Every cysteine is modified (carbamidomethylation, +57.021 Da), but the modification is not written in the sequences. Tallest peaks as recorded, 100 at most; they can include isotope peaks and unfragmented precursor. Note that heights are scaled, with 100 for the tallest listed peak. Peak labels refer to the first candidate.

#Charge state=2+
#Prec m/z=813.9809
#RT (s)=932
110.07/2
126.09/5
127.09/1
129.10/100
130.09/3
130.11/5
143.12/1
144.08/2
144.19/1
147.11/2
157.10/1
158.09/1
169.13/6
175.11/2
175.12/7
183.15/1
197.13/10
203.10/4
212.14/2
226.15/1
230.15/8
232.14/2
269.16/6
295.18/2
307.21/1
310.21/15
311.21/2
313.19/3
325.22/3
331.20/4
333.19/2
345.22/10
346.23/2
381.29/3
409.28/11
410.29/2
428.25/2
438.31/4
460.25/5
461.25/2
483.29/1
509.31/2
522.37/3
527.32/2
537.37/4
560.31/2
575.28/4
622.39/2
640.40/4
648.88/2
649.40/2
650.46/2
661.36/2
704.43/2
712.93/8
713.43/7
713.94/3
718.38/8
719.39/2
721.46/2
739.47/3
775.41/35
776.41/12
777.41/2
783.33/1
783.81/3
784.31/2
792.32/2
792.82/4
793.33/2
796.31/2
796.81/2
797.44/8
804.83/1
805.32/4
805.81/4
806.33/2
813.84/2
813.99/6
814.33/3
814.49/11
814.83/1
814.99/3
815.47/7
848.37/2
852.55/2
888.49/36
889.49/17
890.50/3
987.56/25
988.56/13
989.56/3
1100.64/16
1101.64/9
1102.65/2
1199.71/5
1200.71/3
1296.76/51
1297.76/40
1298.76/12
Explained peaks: imm K(ac)-NH3 126.09, imm K(ac) 143.12, y1-NH3 158.09, internal PV-CO 169.13, a2 175.11, y1 175.12, internal PV 197.13, b2 203.10, internal TK-H2O 212.14, internal KP 226.15, internal TK 230.15, y2 232.14, internal PVL 310.21, internal PVL 13C 311.21, b3-H2O 313.19, internal KPV 325.22, b3 331.20, y3 333.19, internal PVLV 409.28, b4 428.25, internal KPVL 438.31, b5-H2O 509.31, internal PVLVI 522.37, b5 527.32, y5 560.31, b6-H2O 622.39, b6 640.40, y13(2+) 648.88, y6 661.36, y14(2+) 712.93, y14(2+) 13C 713.43, y14(2+) 13C2 713.94, y7 718.38, y7 13C 719.39, b7-H2O 721.46, b7 739.47, y8 775.41, y8 13C 776.41, y8 13C2 777.41, b8 852.55, y9 888.49, y9 13C 889.49, y9 13C2 890.50, y10 987.56, y10 13C 988.56, y10 13C2 989.56, y11 1100.64, y11 13C 1101.64, y11 13C2 1102.65, y12 1199.71, y12 13C 1200.71, y13 1296.76, y13 13C 1297.76, y13 13C2 1298.76
Peptide candidates: {"TTKPVLVIGGTGK(ac)TGR": "99%"}
Chemical formula: C71H127N21O22
Theoretical neutral mass: 1625.9465 Da
Mass error: +0.5 ppm
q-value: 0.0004

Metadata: Sample origin: Streptomyces coelicolor. Conditions of this sample: strain: M145; material: mycelium cells; medium: TSB with 50 mM glucose; time: log phase, 2 days. Digestion protease: trypsin. Fragmentation: HCD; instrument: Q Exactive HF-X.